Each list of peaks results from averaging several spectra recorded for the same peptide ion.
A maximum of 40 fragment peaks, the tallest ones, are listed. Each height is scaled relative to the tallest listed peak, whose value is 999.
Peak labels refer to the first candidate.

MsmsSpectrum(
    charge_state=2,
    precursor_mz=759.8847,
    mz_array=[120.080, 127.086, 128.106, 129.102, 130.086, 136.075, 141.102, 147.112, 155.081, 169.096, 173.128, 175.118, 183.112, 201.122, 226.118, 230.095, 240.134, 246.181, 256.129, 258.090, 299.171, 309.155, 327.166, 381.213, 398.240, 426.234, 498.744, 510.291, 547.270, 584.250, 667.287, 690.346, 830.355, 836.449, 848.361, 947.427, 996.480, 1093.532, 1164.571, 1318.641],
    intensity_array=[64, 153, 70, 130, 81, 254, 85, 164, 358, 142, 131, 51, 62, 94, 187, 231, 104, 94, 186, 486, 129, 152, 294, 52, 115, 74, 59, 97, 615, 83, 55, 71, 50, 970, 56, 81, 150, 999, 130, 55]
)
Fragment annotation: internal GP-CO (127.09), y1-H2O+ (129.10), y1-NH3+ (130.09), immonium Y (136.08), internal PA-CO (141.10), y1+ (147.11), internal GP (155.08), internal PA (169.10), a2+ (173.13), b2-H2O+ (183.11), b2+ (201.12), internal GPA (226.12), internal PC(+57.02)-CO (230.10), b3-H2O+ (240.13), y2+ (246.18), internal TGP (256.13), internal PC(+57.02) (258.09), internal PTQ-H2O (309.16), internal PTQ (327.17), a5+ (398.24), b5+ (426.23), y8++ (498.74), y4+ (510.29), y9++ (547.27), internal PC(+57.02)PTQ (584.25), internal PTQTYV (690.35), y7+ (836.45), y8+ (996.48), y9+ (1093.53), y10+ (1164.57), y12+ (1318.64)
Top hit: VTGPAPC(+57.02)PTQTYVK
Probability: 99%
PTMs: carbamidomethylation on C7 | Calculated monoisotopic mass: 1517.7548 Da | Share of listed intensity explained: 92% | Bond coverage: 8 of 13 | Protein: Protein KPLCE (KPLCE, Q5T750) | Protein positions: 44-57 | Protein's organism: Homo sapiens

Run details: The analysed material came from Homo sapiens. Frag. method: HCD.